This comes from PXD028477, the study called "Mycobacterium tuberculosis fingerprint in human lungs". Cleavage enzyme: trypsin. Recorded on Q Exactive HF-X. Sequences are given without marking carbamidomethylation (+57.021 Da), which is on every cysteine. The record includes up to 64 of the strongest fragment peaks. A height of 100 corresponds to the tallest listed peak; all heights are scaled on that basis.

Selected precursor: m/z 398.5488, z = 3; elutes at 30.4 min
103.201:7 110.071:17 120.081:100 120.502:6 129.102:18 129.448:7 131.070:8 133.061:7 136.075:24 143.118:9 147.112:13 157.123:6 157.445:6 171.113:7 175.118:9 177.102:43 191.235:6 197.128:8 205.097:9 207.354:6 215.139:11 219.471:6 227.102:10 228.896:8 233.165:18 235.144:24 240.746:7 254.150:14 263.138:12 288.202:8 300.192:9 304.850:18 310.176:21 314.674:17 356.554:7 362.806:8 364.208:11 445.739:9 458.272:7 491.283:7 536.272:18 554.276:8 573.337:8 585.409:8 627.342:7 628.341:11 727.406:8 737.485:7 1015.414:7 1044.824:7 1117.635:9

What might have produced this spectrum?
* GFVYVHGLSSK | 0.99

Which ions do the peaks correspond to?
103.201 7 ?
110.071 17 imm H
120.081 100 imm F
120.502 6 ?
129.102 18 y1-H2O
129.448 7 ?
131.070 8 ?
133.061 7 ?
136.075 24 imm Y
143.118 9 int(GL-CO)
147.112 13 y1
157.123 6 ?
157.445 6 ?
171.113 7 int(GL)
175.118 9 ?
177.102 43 a2
191.235 6 ?
197.128 8 ?
205.097 9 b2
207.354 6 ?
215.139 11 ?
219.471 6 ?
227.102 10 ?
228.896 8 ?
233.165 18 ?
235.144 24 int(VY-CO)
240.746 7 ?
254.150 14 ?
263.138 12 int(VY)
288.202 8 ?
300.192 9 ?
304.850 18 ?
310.176 21 ?
314.674 17 y6++
356.554 7 ?
362.806 8 ?
364.208 11 y7++
445.739 9 y8++
458.272 7 ?
491.283 7 y5
536.272 18 ?
554.276 8 ?
573.337 8 ?
585.409 8 ?
627.342 7 ?
628.341 11 y6
727.406 8 y7
737.485 7 ?
1015.414 7 ?
1044.824 7 ?
1117.635 9 ?

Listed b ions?
b2.

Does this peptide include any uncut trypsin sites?
No site was missed.

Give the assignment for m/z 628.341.
The ion y6 accounts for m/z 628.341: the last 6 residues (HGLSSK), charge 1+.

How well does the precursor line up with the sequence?
The mass error is +0.4 ppm, as the calculated m/z is 398.5486.